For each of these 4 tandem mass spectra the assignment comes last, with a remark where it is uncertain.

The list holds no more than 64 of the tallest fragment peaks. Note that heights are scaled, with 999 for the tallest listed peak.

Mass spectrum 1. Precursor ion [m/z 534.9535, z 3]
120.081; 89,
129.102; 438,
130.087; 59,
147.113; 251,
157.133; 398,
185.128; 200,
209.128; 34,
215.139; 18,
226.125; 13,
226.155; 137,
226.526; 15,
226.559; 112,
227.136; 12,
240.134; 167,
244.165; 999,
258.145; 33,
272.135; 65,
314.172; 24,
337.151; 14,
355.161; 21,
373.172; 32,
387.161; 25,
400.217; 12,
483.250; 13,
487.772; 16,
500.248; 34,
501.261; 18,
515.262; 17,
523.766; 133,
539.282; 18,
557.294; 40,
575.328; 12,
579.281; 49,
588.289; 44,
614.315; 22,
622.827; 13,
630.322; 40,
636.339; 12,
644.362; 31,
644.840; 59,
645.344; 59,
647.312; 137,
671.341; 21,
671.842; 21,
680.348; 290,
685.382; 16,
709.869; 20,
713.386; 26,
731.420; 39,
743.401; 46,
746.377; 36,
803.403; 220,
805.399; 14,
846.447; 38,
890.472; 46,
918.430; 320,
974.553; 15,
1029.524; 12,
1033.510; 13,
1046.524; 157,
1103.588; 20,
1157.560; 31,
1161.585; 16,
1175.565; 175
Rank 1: ALEKDGVFLDRDPK (prob. 50%); alternatively AIEKDGVFLDRDPK (prob. 50%)
The sequence fits with Ile and with Leu.
Fragment matches under the best match:
- 120.081: imm(F)
- 129.102: y1-H2O
- 130.087: y1-NH3
- 147.113: y1
- 157.133: a2
- 185.128: b2
- 226.155: y2-H2O
- 227.136: y2-NH3
- 244.165: y2
- 258.145: y4²⁺
- 272.135: DR internal
- 314.172: b3
- 355.161: EKD-H2O internal
- 373.172: EKD internal
- 387.161: DRD internal
- 400.217: KDGV internal
- 500.248: LDRD internal
- 515.262: y9-NH3²⁺
- 539.282: b5-H2O
- 557.294: b5
- 614.315: b6
- 622.827: b11²⁺
- 630.322: y5
- 636.339: y11-H2O²⁺
- 645.344: y11²⁺
- 671.341: b12-H2O²⁺
- 671.842: b12-NH3²⁺
- 680.348: b12²⁺
- 685.382: a7
- 709.869: y12²⁺
- 713.386: b7
- 743.401: y6
- 890.472: y7
- 1029.524: y9-NH3
- 1161.585: y10

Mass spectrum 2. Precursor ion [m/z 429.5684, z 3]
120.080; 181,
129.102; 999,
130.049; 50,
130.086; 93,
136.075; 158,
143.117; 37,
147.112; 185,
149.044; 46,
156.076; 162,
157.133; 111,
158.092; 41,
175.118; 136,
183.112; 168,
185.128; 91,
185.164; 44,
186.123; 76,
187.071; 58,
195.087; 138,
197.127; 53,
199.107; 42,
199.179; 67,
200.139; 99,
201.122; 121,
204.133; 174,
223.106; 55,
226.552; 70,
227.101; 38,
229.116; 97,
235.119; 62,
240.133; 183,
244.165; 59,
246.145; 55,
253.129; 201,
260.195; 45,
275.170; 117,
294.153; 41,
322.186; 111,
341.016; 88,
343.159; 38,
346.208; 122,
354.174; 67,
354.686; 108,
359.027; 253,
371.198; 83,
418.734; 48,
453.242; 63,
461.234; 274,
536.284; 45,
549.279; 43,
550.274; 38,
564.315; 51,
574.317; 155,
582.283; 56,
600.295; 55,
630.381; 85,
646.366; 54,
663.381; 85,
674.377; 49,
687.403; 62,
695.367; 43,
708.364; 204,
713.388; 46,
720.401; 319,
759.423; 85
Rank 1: EKNVEIIDAAGK (prob. 99%)
PTMs: none; Explained intensity: 39%; Protein's organism: Fervidobacterium pennivorans
Fragment matches:
- 129.102: y1-H2O
- 130.086: y1-NH3
- 147.112: y1
- 186.123: y2-H2O
- 204.133: y2
- 240.133: b2-H2O
- 275.170: y3
- 343.159: NVE internal
- 346.208: y4
- 354.174: b3-H2O
- 453.242: b4-H2O
- 461.234: y5
- 574.317: y6
- 582.283: b5-H2O
- 600.295: b5
- 687.403: y7
- 695.367: b6-H2O
Probably mixed in: HGVIEFR/2 at m/z 429.23, with y1 175.118, b2 195.087, b3 294.153, y2 322.186, b5 536.284, y4 564.315, y5 663.381, y6 720.401

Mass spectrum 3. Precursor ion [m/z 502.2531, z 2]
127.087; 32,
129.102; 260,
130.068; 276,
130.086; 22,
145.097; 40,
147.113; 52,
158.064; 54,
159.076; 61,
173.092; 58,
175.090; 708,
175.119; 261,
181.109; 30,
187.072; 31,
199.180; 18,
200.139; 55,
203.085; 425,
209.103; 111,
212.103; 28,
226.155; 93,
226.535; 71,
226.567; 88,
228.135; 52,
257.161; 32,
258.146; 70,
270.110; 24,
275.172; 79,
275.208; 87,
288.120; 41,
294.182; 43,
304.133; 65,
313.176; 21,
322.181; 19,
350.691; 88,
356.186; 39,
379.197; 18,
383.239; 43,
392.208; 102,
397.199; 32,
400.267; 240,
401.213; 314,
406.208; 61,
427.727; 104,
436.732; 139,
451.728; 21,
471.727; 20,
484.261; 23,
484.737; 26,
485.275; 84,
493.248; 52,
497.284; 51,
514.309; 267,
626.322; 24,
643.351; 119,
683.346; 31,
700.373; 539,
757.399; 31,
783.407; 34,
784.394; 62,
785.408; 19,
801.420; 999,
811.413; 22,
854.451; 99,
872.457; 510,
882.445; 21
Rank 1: MATGENPKR (prob. 99%)
PTMs: none; Explained intensity: 75%; Protein's organism: Fervidobacterium pennivorans
Fragment matches:
- 145.097: AT-CO internal
- 159.076: TG internal
- 173.092: AT internal
- 175.090: a2
- 175.119: y1
- 187.072: GE internal
- 203.085: b2
- 212.103: NP internal
- 226.155: PK internal
- 270.110: TGE-H2O internal
- 288.120: TGE internal
- 304.133: b3
- 313.176: y5-H2O²⁺
- 322.181: y5²⁺
- 350.691: y6²⁺
- 383.239: y3-NH3
- 392.208: y7-H2O²⁺
- 400.267: y3
- 401.213: y7²⁺
- 427.727: y8-H2O²⁺
- 436.732: y8²⁺
- 493.248: precursor-H2O²⁺
- 497.284: y4-NH3
- 514.309: y4
- 626.322: y5-NH3
- 643.351: y5
- 683.346: y6-NH3
- 700.373: y6
- 783.407: y7-H2O
- 784.394: y7-NH3
- 801.420: y7
- 854.451: y8-H2O
- 872.457: y8

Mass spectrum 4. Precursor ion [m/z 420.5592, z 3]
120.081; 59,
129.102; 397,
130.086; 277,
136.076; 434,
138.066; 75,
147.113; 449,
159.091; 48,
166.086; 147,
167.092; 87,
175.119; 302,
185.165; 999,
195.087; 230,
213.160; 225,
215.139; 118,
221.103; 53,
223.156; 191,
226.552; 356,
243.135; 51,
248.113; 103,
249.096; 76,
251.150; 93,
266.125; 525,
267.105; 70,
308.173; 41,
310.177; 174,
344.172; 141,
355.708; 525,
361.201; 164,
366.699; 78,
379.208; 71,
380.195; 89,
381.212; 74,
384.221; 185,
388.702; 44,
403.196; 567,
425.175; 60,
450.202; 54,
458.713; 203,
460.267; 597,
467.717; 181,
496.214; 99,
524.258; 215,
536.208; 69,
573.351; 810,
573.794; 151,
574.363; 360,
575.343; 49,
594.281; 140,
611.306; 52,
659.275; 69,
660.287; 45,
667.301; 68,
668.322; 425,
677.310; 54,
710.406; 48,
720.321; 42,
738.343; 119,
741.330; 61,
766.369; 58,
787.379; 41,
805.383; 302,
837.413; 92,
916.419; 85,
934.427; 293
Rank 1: IVIEHGTEAYK (prob. 50%); alternatively LVIEHGTEAYK (prob. 50%)
The sequence fits with Ile and with Leu.
Fragment matches under the best match:
- 129.102: y1-H2O
- 130.086: y1-NH3
- 136.076: imm(Y)
- 147.113: y1
- 167.092: HG-CO internal
- 185.165: a2
- 195.087: HG internal
- 213.160: b2
- 215.139: IE-CO internal
- 243.135: IE internal
- 310.177: y2
- 380.195: IEH internal
- 381.212: y3
- 403.196: y7²⁺
- 425.175: EHGT internal
- 458.713: y8-H2O²⁺
- 467.717: y8²⁺
- 524.258: y9²⁺
- 573.794: y10²⁺
- 594.281: y5-NH3
- 611.306: y5
- 668.322: y6
- 787.379: y7-H2O
- 805.383: y7
- 916.419: y8-H2O
- 934.427: y8

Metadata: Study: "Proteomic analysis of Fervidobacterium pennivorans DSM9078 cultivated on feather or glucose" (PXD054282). The sample originates from Fervidobacterium pennivorans DSM 9078. Proteins were proteolysed with trypsin. Spectrometer: Orbitrap Exploris 480.